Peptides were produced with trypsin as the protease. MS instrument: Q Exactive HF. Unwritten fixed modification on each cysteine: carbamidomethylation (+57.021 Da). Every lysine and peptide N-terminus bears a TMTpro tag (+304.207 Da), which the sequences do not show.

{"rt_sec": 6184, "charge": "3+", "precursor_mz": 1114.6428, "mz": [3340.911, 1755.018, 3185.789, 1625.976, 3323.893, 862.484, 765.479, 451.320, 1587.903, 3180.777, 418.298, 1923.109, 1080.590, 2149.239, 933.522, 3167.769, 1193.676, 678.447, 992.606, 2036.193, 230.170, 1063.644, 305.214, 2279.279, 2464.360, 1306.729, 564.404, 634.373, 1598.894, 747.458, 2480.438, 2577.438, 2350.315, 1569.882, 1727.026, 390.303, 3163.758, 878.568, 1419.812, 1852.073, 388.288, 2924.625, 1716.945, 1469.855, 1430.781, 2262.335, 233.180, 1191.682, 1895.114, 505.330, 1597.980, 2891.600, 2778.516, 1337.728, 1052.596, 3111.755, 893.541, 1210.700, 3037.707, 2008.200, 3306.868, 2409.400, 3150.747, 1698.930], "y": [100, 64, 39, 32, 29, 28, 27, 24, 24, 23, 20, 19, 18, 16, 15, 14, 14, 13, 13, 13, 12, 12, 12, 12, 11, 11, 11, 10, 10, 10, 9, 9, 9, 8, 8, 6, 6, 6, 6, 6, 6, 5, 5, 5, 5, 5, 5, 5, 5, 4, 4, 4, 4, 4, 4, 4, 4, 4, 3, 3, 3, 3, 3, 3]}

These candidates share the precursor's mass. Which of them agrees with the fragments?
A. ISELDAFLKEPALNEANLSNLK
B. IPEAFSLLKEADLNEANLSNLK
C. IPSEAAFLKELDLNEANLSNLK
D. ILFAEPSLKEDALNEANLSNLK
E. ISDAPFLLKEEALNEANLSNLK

A
Count of matched b and y ions: 35 for A, 21 for B, 19 for C, 20 for D and 21 for E.

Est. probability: 99%
Peak annotations: 451.320: y(1) +K; 564.404: y(2) +L; 678.447: y(3) +N; 765.479: y(4) +S; 878.568: y(5) +L; 992.606: y(6) +N; 1063.644: y(7) +A; 1306.729: y(9) +NE; 1419.812: y(10) +L; 1587.903: y(12) +PA; 1716.945: y(13) +E; 2149.239: y(14) +K; 2262.335: y(15) +L; 2409.400: y(16) +F; 2480.438: y(17) +A; 2924.625: y(21); 418.298: b(1) +I; 505.330: b(2) +S; 634.373: b(3) +E; 747.458: b(4) +L; 862.484: b(5) +D; 933.522: b(6) +A; 1080.590: b(7) +F; 1193.676: b(8) +L; 1625.976: b(9) +K; 1755.018: b(10) +E; 1852.073: b(11) +P; 1923.109: b(12) +A; 2036.193: b(13) +L; 2279.279: b(15) +NE; 2350.315: b(16) +A; 2464.360: b(17) +N; 2577.438: b(18) +L; 2778.516: b(20) +SN; 2891.600: b(21) +L; 1569.882: y(12)-H2O; 1698.930: y(13)-H2O; 390.303: a(1); 1052.596: a(7); 1597.980: a(9); 1727.026: a(10); 1895.114: a(12); 2008.200: a(13); 305.214: intact tag